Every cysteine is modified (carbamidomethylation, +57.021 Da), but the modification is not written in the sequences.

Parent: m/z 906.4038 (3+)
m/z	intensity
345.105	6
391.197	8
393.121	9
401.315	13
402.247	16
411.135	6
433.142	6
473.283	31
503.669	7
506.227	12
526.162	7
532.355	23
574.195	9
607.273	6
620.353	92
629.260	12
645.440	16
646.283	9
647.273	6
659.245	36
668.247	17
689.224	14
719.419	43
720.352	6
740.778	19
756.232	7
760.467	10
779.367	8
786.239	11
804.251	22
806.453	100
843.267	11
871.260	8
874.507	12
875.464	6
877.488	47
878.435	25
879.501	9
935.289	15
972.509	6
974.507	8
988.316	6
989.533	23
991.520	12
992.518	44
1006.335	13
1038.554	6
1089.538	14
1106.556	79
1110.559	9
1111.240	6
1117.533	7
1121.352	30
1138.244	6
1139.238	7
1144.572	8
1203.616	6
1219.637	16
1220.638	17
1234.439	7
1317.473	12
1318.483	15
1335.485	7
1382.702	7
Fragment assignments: 391.197 is internal YLN | 393.121 is b3-18 | 402.247 is y3 | 411.135 is b3 | 433.142 is internal DDMA | 473.283 is y4 | 506.227 is internal YLND | 526.162 is internal SCYD | 574.195 is b4 | 620.353 is y5 | 689.224 is b5 | 719.419 is y6 | 786.239 is b6-18 | 804.251 is b6 | 806.453 is y7 | 877.488 is y8 | 935.289 is b7 | 974.507 is y9-18 | 988.316 is b8-18 | 992.518 is y9 | 1006.335 is b8 | 1089.538 is y10-17 | 1106.556 is y10 | 1121.352 is b9 | 1219.637 is y11 | 1220.638 is y11 iso1 | 1234.439 is b10 | 1317.473 is b11-18 | 1318.483 is b11-18 iso1 | 1335.485 is b11 | 1382.702 is y12
Putative IDs:
1. YSCYDDMADLTYLNDASVFANLR	99%
Formula: C118H173N29O41S2; Monoisotopic mass: 2716.1785 Da; Mass error: +4.1 ppm; Cleavages seen: 18 of 22; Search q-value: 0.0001; Residues the ladder does not order: Y1-C3, N21-R23

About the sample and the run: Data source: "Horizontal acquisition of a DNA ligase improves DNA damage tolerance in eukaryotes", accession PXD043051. Species of origin: Adineta vaga. Recorded for this sample: material: whole animal soluble protein extract. Enzyme: trypsin. Recorded on timsTOF Pro.